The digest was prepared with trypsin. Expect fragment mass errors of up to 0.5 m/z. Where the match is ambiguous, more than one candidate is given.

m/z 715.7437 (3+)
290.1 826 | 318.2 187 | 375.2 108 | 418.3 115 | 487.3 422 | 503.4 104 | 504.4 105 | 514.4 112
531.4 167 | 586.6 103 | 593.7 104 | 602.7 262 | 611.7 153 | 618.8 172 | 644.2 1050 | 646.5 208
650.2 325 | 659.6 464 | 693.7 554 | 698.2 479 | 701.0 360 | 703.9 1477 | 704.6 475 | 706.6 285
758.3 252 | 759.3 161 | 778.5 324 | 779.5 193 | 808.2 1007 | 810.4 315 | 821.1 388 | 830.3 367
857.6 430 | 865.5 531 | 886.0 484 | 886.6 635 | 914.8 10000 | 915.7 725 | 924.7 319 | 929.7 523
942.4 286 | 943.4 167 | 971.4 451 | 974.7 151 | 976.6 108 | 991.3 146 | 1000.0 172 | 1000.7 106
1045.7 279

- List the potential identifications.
  (cam)-FIGGVVNDPHKPVVAILGGAK (85%)

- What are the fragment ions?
  290.1,a2
644.2,y13 2+
758.3,y15 2+
808.2,y16 2+
810.4,y9-NH3
857.6,y17 2+
886.0,y18 2+
914.8,y19 2+
924.7,y10
971.4,y20 2+

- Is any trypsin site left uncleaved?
  No missed cleavages.

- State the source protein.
  Phosphoglycerate kinase (pgk, A6QF82), residues 182 to 202.